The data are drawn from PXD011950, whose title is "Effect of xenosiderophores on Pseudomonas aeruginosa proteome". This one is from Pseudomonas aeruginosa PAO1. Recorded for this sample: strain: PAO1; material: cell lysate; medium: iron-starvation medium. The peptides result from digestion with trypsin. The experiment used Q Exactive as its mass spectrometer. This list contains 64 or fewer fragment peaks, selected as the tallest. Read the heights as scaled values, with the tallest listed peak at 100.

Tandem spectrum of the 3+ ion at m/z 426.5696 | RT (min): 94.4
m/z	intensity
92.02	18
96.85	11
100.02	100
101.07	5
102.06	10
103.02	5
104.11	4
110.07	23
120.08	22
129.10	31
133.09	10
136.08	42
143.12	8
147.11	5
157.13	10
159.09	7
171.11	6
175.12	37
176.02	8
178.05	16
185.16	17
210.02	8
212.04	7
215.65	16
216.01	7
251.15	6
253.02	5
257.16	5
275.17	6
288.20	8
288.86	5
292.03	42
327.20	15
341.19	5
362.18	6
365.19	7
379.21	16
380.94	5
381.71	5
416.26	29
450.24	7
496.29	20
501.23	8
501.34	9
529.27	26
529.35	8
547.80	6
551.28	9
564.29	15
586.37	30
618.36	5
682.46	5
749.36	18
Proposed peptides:
  GRLSDYGLQLR (prob. 99%)
Elemental formula: C55H92N18O17
Precursor error: -1.4 ppm
Explained intensity: 26%
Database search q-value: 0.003
Protein's organism: Pseudomonas aeruginosa
Precursor neutral mass: 1276.687 Da
Fragment annotation:
175.12  y1
288.20  y2
416.26  y3
529.35  y4
586.37  y5
529.27  b5
749.36  b7
101.07  immonium Q
136.08  immonium Y